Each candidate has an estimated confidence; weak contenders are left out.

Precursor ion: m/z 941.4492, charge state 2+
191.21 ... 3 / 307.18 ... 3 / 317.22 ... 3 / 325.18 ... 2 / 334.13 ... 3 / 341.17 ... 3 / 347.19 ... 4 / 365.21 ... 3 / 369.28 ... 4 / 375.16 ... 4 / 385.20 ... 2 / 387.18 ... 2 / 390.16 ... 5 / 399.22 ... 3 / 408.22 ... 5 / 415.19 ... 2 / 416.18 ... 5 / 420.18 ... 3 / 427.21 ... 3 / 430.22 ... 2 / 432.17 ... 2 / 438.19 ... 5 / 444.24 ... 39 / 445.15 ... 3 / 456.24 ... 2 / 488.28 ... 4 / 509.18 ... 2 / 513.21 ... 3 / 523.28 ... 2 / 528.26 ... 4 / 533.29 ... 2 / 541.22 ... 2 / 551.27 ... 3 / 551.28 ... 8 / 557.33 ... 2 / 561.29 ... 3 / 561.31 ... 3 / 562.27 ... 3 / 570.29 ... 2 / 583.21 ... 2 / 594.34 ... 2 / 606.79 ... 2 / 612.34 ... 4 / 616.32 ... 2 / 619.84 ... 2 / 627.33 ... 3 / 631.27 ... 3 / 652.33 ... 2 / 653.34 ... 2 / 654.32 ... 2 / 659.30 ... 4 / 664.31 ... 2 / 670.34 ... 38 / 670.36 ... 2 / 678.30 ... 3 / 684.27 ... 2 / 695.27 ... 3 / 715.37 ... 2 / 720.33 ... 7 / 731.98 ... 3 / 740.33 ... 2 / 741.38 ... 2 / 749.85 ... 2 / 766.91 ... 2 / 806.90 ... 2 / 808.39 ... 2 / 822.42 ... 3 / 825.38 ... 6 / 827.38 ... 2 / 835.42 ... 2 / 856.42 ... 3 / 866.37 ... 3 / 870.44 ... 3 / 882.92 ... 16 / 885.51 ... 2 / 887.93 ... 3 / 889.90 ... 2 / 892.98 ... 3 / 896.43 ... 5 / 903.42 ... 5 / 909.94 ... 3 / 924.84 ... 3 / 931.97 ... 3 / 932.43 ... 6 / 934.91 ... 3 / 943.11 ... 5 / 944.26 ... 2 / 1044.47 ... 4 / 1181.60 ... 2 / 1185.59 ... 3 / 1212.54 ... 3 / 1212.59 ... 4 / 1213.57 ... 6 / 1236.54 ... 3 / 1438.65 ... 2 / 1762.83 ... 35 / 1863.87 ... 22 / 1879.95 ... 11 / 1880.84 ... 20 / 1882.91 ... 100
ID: FLHTLEDMGPAPEPNLT (0.99)
PTMs: none | Molecular formula: C84H128N20O27S | Calculated monoisotopic mass: 1880.8978 Da | Measured neutral mass: 1880.884 Da
Peak assignments: 325.18: internal PNL, 347.19: y3, 427.21: y4-NH3, 438.19: internal PEPN, 444.24: y4, 562.27: b10-H2O++, 594.34: b5-H2O, 606.79: b11++, 612.34: b5, 652.33: y6-H2O, 670.34: y6, 741.38: y7, 825.38: b15++, 856.42: b7, 932.43: prec-H2O++, 1044.47: b9, 1438.65: b13, 1762.83: b16

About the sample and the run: Digest: trypsin.